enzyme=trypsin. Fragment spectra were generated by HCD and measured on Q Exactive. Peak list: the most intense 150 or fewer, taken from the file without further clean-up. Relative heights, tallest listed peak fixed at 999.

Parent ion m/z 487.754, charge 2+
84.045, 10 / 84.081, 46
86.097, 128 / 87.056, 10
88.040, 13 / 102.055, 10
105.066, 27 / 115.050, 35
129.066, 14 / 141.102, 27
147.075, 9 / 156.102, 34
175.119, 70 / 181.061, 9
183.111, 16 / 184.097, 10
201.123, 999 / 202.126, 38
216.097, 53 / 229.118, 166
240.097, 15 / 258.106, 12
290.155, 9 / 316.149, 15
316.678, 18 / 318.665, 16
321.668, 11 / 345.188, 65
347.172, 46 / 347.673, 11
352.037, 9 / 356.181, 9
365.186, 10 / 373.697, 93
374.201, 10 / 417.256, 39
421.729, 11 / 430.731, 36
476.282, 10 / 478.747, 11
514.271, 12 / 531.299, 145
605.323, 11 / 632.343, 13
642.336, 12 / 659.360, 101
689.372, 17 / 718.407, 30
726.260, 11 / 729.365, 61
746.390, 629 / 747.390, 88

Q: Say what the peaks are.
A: 84.045 (imm. Q-NH3), 86.097 (imm. L/I), 87.056 (imm. N), 88.040 (a1), 175.119 (y1), 201.123 (a2), 202.126 (a2 iso1), 216.097 (int. SQ), 229.118 (b2), 316.149 (b3), 321.668 (y4-NH3^2), 365.186 (y5-NH3^2), 373.697 (y5^2), 374.201 (y5^2 iso1), 417.256 (y2), 421.729 (y6-NH3^2), 478.747 (prec-H2O^2), 514.271 (y3-NH3), 531.299 (y3), 642.336 (y4-NH3), 659.360 (y4), 729.365 (y5-NH3), 746.390 (y5), 747.390 (y5 iso1)

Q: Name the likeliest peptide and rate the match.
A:
#1 DISQNK[GG]R (very high, 99%)

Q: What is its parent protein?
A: Heat shock 70 kDa protein 1-like (Hspa1l, P16627), residues 254 to 260 (other genes whose proteins hold it: 7).

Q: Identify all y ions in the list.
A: y1, y2, y3, y4 and y5.

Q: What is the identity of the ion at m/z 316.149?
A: The peak at m/z 316.149 is the ion b3, which here means the first 3 residues (DIS), charge 1+.